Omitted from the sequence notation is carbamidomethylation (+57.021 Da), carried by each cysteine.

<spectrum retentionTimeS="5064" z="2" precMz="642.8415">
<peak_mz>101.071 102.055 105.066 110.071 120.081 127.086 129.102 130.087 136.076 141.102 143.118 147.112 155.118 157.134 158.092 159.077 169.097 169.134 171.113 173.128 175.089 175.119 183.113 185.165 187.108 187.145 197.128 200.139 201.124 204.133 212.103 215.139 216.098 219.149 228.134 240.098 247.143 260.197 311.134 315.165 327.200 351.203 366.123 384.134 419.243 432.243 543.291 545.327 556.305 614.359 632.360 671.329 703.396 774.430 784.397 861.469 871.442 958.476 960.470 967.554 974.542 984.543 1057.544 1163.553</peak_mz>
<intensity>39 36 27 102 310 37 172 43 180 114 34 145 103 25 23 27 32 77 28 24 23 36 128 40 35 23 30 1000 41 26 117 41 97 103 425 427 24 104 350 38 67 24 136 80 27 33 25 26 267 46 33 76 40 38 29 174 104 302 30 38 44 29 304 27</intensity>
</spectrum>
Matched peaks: 110.071 [H immonium]; 158.092 [y1-NH3]; 169.097 [internal-VS-H2O]; 173.128 [internal-SI-CO]; 175.119 [y1]; 183.113 [internal-SI-H2O]; 187.108 [internal-VS]; 200.139 [a2]; 201.124 [internal-SI]; 228.134 [b2]; 327.200 [b3]; 419.243 [y3]; 556.305 [y4]; 671.329 [y5]; 871.442 [y7]; 958.476 [y8]; 1057.544 [y9]
Peptide: NIVSSIDHIMR
Assignment confidence: 99%
Modifications: none
Formula: C54H93N17O17S
Bonds covered: 7 of 10
From protein: RNA polymerase sigma factor RpoD (rpoD, P55993)
Position in protein: 584-594
Species: Helicobacter pylori
Residues the ladder does not order: N1-I2, S5-I6, I9-M10

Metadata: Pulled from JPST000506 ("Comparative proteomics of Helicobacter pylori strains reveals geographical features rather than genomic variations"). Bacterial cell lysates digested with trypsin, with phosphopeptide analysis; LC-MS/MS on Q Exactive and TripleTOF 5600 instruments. Sample details: organism: Helicobacter pylori. Digestion of the proteins employed trypsin.